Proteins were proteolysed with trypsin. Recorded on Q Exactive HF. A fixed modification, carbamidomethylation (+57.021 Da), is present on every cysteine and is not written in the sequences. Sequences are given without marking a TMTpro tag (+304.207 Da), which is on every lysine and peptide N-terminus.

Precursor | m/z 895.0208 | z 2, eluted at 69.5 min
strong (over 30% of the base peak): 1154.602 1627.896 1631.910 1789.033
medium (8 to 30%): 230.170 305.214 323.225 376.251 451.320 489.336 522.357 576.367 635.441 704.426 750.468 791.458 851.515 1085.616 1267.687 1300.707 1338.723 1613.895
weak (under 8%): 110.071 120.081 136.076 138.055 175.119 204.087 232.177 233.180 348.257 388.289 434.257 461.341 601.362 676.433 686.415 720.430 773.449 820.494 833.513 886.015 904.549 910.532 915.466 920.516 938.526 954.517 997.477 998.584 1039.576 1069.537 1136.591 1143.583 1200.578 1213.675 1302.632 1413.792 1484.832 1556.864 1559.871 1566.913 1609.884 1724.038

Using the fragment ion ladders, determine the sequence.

The precursor at m/z 895.0208, charge 2+, has a neutral mass of 1788.027 Da.

Reading from the C-terminal end, the y series starts at water plus a proton (19.018):
y1 451.320: +432.302 = K(+304.21)
y2 522.357: +71.037 = A
y3 635.441: +113.084 = L/I
y4 750.468: +115.027 = D
y5 851.515: +101.047 = T
y6 998.584: +147.069 = F
y7 1085.616: +87.032 = S
y8 1213.675: +128.059 = Q
y9 1300.707: +87.032 = S
y10 1413.792: +113.085 = L/I
Difference between MH+ and the last y ion: 375.24 = A with the terminal +304.21

Series: b; read from: N-terminus; start: a proton (1.007):
b1 376.251: +375.244 = A with the terminal +304.21
b2 489.336: +113.085 = L/I
b3 576.367: +87.031 = S
b4 704.426: +128.059 = Q
b5 791.458: +87.032 = S
b6 938.526: +147.068 = F
b7 1039.576: +101.050 = T
b8 1154.602: +115.026 = D
b9 1267.687: +113.085 = L/I
b10 1338.723: +71.036 = A
Beyond the last b ion, up to the whole peptide (MH+, less water): 432.30 = K(+304.21)

Match = AISQSFTDIAK, mass (calc.) = 1788.028 Da. Telling L from I takes more than these masses.

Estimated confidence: 99%
Peak assignments: 451.320 (y1); 522.357 (y2); 635.441 (y3); 750.468 (y4); 851.515 (y5); 998.584 (y6); 1085.616 (y7); 1213.675 (y8); 1300.707 (y9); 1413.792 (y10); 376.251 (b1); 489.336 (b2); 576.367 (b3); 704.426 (b4); 791.458 (b5); 938.526 (b6); 1039.576 (b7); 1154.602 (b8); 1267.687 (b9); 1338.723 (b10); 833.513 (y5-H2O); 686.415 (b4-H2O); 773.449 (b5-H2O); 920.516 (b6-H2O); 1136.591 (b8-H2O); 348.257 (a1); 461.341 (a2); 676.433 (a4); 910.532 (a6); 886.015 (precursor-H2O++); 1789.033 (precursor); 120.081 (imm F); 305.214 (cleaved tag)